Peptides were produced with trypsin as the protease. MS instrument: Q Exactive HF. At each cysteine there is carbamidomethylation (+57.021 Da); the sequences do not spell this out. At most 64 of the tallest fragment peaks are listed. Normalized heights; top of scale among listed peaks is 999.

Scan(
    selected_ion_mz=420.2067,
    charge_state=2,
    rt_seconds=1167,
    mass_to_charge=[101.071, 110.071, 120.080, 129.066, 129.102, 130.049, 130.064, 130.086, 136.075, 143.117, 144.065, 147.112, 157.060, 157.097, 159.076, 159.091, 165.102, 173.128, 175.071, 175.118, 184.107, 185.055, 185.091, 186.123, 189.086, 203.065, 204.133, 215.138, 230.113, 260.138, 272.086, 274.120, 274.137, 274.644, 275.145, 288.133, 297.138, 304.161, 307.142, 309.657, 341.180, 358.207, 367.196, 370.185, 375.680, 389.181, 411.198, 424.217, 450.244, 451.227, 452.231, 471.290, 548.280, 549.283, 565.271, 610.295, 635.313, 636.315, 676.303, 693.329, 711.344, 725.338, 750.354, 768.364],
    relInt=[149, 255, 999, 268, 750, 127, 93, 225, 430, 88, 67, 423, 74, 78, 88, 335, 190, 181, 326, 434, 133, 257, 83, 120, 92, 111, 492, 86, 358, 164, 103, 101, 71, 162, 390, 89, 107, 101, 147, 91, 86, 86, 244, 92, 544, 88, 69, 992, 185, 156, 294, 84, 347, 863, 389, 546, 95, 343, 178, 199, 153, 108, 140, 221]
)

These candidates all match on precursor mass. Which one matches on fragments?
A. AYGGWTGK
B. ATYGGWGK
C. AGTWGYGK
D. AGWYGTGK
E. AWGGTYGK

AGTWGYGK, listed as C. Matched ions (b and y): 5 for A, 3 for B, 9 for C, 5 for D and 4 for E.

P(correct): 99%
Interpreted peaks: 147.112 [y_1]; 204.133 [y_2]; 367.196 [y_3]; 424.217 [y_4]; 610.295 [y_5]; 711.344 [y_6]; 768.364 [y_7]; 129.066 [b_2]; 230.113 [b_3]; 129.102 [y_1-H2O]; 130.086 [y_1-NH3]; 186.123 [y_2-H2O]; 297.138 [y_5-NH3^2+]; 693.329 [y_6-H2O]; 750.354 [y_7-H2O]; 375.680 [y_7-H2O^2+]; 101.071 [a_2]; 411.198 [precursor-H2O^2+]; 136.075 [immonium Y]; 159.091 [immonium W]